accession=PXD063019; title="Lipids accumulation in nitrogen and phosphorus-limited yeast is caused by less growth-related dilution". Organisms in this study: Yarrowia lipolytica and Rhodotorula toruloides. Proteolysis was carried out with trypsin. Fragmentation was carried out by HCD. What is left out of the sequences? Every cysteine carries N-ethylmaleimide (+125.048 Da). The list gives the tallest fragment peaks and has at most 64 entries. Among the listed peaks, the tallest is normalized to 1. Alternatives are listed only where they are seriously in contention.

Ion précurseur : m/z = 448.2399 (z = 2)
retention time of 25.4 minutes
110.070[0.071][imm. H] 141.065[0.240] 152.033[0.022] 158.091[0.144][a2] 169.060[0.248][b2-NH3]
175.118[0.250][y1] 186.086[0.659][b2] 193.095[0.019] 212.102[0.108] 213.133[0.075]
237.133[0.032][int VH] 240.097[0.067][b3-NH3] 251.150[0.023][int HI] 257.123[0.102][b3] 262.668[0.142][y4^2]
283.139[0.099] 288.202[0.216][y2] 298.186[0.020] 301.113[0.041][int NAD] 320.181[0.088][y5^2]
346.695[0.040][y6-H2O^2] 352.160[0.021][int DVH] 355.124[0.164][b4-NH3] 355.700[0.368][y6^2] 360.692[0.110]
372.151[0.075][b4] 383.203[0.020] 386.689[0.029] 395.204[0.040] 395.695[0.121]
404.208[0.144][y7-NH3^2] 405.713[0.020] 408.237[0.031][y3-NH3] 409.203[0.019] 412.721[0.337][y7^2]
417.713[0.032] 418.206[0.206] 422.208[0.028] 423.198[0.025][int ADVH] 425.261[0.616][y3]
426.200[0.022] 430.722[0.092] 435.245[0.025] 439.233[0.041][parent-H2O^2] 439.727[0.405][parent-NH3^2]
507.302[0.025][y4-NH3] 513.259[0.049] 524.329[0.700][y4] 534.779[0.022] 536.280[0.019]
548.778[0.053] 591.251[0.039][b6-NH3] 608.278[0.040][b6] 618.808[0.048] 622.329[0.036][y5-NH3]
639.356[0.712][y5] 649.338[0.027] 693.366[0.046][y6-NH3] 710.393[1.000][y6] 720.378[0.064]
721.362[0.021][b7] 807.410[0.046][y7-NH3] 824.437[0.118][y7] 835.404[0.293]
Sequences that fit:
1) ANADVHIR - secure, 99%
Error: -2.1 ppm
Matched intensity: 79%
Backbone bonds with an ion: 7 of 7
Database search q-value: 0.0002
Neutral mass: 894.465 Da
Cleavage: one end was not made by the enzyme